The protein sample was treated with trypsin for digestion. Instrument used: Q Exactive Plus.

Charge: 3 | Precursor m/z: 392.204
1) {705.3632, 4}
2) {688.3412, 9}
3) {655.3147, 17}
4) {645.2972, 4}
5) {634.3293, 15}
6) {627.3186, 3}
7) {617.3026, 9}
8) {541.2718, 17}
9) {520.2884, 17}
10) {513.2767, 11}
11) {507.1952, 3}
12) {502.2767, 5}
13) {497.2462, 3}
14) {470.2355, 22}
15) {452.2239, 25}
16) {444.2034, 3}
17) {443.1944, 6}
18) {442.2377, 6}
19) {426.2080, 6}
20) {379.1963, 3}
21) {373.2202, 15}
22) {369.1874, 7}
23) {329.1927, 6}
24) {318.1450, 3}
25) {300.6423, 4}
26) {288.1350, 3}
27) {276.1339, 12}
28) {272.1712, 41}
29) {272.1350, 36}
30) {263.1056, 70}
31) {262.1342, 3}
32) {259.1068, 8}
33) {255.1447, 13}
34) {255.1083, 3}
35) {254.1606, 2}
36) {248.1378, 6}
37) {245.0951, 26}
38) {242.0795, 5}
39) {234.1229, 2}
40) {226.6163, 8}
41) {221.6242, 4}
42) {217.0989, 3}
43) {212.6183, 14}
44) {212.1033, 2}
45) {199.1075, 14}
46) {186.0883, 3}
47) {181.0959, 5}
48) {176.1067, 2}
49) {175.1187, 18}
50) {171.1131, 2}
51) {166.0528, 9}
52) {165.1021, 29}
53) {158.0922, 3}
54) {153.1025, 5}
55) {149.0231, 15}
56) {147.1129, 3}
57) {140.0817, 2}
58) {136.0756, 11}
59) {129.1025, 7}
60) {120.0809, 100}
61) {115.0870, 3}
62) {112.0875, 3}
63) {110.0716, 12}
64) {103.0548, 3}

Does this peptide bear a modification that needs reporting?
Modifications to report: none.

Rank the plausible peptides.
#1 RDPTANFTPR [almost certain]

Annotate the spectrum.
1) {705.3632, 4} y6
2) {688.3412, 9} y6-NH3
3) {655.3147, 17} b6
4) {645.2972, 4} none
5) {634.3293, 15} y5
6) {627.3186, 3} a6
7) {617.3026, 9} y5-NH3
8) {541.2718, 17} b5
9) {520.2884, 17} y4
10) {513.2767, 11} a5
11) {507.1952, 3} none
12) {502.2767, 5} y4-H2O
13) {497.2462, 3} none
14) {470.2355, 22} b4
15) {452.2239, 25} b8^2
16) {444.2034, 3} none
17) {443.1944, 6} none
18) {442.2377, 6} a4
19) {426.2080, 6} none
20) {379.1963, 3} none
21) {373.2202, 15} y3
22) {369.1874, 7} b3
23) {329.1927, 6} none
24) {318.1450, 3} none
25) {300.6423, 4} none
26) {288.1350, 3} none
27) {276.1339, 12} none
28) {272.1712, 41} y2
29) {272.1350, 36} b2
30) {263.1056, 70} none
31) {262.1342, 3} b5-H2O^2
32) {259.1068, 8} none
33) {255.1447, 13} y2-NH3
34) {255.1083, 3} b2-NH3
35) {254.1606, 2} y2-H2O
36) {248.1378, 6} none
37) {245.0951, 26} none
38) {242.0795, 5} none
39) {234.1229, 2} none
40) {226.6163, 8} b4-H2O^2
41) {221.6242, 4} none
42) {217.0989, 3} none
43) {212.6183, 14} none
44) {212.1033, 2} none
45) {199.1075, 14} PT internal
46) {186.0883, 3} AN internal
47) {181.0959, 5} PT-H2O internal
48) {176.1067, 2} none
49) {175.1187, 18} y1
50) {171.1131, 2} PT-CO internal
51) {166.0528, 9} none
52) {165.1021, 29} none
53) {158.0922, 3} y1-NH3
54) {153.1025, 5} none
55) {149.0231, 15} none
56) {147.1129, 3} none
57) {140.0817, 2} none
58) {136.0756, 11} none
59) {129.1025, 7} none
60) {120.0809, 100} imm. F
61) {115.0870, 3} none
62) {112.0875, 3} imm. R-NH3
63) {110.0716, 12} none
64) {103.0548, 3} none

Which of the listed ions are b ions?
b2, b3, b4, b5, b6 and b8.

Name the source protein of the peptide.
Alpha-1,4 glucan phosphorylase (AaeL_AAEL000703, A0A1S4EWM7), residues 593 to 602.

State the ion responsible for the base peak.
m/z 120.0809 corresponds to imm. F, i.e. the immonium ion of phenylalanine.

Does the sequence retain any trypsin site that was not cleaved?
1 in total, after R1.